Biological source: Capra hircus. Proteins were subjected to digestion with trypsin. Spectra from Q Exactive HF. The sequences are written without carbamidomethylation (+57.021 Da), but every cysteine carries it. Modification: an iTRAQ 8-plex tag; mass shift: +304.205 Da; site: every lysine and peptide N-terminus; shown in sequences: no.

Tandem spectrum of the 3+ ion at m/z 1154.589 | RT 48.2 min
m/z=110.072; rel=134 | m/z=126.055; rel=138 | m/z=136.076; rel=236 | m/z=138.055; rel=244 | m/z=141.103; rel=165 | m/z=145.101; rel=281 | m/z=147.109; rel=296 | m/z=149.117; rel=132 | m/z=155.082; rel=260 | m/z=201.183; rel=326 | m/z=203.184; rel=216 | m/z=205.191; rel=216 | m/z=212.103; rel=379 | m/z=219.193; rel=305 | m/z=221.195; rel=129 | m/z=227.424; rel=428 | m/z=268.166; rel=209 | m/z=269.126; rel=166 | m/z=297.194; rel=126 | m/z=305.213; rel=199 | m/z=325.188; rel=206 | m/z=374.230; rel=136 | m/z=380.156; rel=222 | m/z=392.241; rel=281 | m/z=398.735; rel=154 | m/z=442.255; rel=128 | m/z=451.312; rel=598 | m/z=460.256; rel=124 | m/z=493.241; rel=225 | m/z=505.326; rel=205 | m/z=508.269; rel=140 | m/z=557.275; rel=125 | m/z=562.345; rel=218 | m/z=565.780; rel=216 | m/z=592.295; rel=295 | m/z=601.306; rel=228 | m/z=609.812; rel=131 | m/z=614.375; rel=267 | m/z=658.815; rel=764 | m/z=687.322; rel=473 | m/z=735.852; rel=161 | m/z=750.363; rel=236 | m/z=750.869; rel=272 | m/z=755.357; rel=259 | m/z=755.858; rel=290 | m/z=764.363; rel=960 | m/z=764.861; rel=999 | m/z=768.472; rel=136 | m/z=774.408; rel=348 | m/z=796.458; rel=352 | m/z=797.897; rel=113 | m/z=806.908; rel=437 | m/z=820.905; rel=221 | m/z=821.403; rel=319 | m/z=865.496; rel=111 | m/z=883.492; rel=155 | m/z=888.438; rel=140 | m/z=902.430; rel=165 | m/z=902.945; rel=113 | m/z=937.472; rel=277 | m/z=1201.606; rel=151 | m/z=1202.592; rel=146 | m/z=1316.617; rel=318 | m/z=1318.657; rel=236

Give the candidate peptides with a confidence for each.
SLGPHSCSAN(+0.98)GPGLYLVQGPNLYCYK (firm, 98%)

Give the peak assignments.
451.312 (y1+ +K), 614.375 (y2+ +Y), 774.408 (y3+ +C), 937.472 (y4+ +Y), 1318.657 (y8+), 392.241 (b1+ +S), 505.326 (b2+ +L), 562.345 (b3+ +G), 796.458 (b5+ +PH), 398.735 (b5++), 883.492 (b6+ +S), 442.255 (b6++), 565.780 (b8++ +CS), 1201.606 (b9+ +A), 601.306 (b9++), 1316.617 (b10+ +N(+0.98)), 658.815 (b10++), 687.322 (b11++ +G), 735.852 (b12++ +P), 764.363 (b13++ +G), 820.905 (b14++ +L), 902.430 (b15++ +Y), 865.496 (b6-H2O+), 592.295 (b9-H2O++), 755.357 (b13-H2O++), 755.858 (b13-NH3++), 155.082 (int GP), 212.103 (int PN), 268.166 (int LGP), 269.126 (int GPN), 325.188 (int PNL), 110.072 (imm(H)), 136.076 (imm(Y)), 305.213 (cleaved tag), 764.861 (b13++ iso1), 821.403 (b14++ iso1)

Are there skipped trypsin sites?
No missed cleavages.

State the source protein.
Hemopexin (A0A8C2RDF4), residues 462 to 487; the same sequence is also encoded elsewhere (other genes: 1).

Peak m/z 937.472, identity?
mz=937.472; ion=y4+; description=the last 4 residues (YCYK), charge 1+